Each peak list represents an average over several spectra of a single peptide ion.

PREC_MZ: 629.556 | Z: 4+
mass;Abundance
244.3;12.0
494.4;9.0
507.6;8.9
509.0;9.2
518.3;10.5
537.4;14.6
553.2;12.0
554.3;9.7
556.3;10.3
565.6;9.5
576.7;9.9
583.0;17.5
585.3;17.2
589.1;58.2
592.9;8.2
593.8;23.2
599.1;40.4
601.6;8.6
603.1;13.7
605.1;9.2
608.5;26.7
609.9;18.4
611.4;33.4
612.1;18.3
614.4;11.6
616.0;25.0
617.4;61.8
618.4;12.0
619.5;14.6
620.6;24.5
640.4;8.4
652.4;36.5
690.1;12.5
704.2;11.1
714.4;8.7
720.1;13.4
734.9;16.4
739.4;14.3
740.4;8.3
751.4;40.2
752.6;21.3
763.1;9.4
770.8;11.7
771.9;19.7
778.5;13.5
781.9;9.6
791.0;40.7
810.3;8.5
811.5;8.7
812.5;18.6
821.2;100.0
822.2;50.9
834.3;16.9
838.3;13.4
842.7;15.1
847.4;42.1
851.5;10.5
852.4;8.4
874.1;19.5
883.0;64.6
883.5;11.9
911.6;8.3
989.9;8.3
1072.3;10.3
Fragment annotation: b16^2 = 883.0 | b5 = 589.1 | b15^2 = 847.4 | b14^2 = 791.0 | y6 = 751.4 | y5 = 652.4 | y6 iso1 = 752.6 | y11^2 = 609.9 | y4 = 537.4 | b6 = 704.2 | b11-H2O^2 = 640.4 | b18^2 = 989.9
Peptide matches:
* ELAC(+57.02)DDPETEHVALIAVDYLNK [90%]
PTMs: carbamidomethylation on C4; Formula: C109H171N27O39S; Cleavages seen: 8 of 21; Protein: Alpha-2-HS-glycoprotein (Ahsg, P24090); Position in protein: 29-50; Protein's organism: Rattus norvegicus

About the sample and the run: Sample source (organism): Rattus norvegicus. These are CID spectra. Low-resolution MS/MS; allow 0.5 m/z on fragment masses.